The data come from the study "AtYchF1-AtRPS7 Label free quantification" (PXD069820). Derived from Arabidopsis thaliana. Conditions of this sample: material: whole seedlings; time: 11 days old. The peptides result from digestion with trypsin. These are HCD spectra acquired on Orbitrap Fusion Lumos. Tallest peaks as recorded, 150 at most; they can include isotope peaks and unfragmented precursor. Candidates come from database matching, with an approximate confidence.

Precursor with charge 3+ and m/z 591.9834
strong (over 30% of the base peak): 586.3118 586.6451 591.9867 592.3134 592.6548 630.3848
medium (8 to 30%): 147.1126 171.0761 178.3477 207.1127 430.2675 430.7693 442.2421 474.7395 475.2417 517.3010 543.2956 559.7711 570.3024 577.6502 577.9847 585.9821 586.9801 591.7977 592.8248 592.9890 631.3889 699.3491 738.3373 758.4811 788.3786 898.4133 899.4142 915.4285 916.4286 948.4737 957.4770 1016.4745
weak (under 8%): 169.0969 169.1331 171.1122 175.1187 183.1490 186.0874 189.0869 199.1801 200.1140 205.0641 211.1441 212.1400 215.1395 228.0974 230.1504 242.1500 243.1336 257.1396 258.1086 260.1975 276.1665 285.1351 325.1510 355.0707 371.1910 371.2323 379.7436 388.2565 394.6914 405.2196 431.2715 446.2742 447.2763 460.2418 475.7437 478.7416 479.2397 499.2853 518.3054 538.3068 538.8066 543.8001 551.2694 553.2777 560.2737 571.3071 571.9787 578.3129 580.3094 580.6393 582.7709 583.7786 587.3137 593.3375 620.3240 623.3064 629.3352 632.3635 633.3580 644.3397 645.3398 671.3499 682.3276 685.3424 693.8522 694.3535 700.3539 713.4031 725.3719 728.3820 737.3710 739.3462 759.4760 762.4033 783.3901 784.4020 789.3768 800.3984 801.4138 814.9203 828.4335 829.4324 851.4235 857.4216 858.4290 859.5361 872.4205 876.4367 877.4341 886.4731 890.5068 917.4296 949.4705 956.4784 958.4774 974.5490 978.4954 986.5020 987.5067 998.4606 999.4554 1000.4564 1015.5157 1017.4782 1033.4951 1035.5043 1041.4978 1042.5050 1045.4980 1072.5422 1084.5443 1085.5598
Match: [Carbamyl]-RLEQETDTKIEQLK
Estimated probability: 85%
Monoisotopic mass: 1772.9268 Da
Error: +0.9 ppm
Backbone bonds with an ion: 12 of 13
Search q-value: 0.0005
Observed mass: 1772.928 Da
Residues whose order the peaks leave open: L2-E3
Ion assignments:
parent^3+	591.9867
parent-NH3^3+	586.3118
parent-NH3^3+ M+1	586.6451
y5	630.3848
b7	915.4285
y7^2+	430.2675
y1	147.1126
b5	699.3491
parent-NH3^3+ M+2	586.9801
y7^2+ M+1	430.7693
b4	570.3024
b7 M+1	916.4286
b8	1016.4745
y4	517.3010
y5 M+1	631.3889
b3	442.2421
parent-H2O^3+	585.9821
y6	758.4811
b5 M+1	700.3539
y6^2+	379.7436
y2	260.1975
b8 M+1	1017.4782
y8	974.5490
b6	800.3984
y9^2+	538.3068
int. EQ	258.1086
int. TK	230.1504
b11^2+	693.8522
parent-NH3^3+ M+3	587.3137
b5-NH3	682.3276
b4 M+1	571.3071
y7	859.5361
b8-NH3	999.4554
y3	388.2565
y4 M+1	518.3054
y9^2+ M+1	538.8066
b8-H2O	998.4606
a5	671.3499
b11-NH3^2+	685.3424
y3-NH3	371.2323
b11^2+ M+1	694.3535
b1	200.1140
b10^2+	629.3352
int. LE-CO	215.1395
int. LE	243.1336
b8-NH3 M+1	1000.4564
b7 M+2	917.4296
y7^2+ M+2	431.2715
int. TK-H2O	212.1400
b4-NH3	553.2777
y4-H2O	499.2853
int. QL	242.1500
b10-H2O^2+	620.3240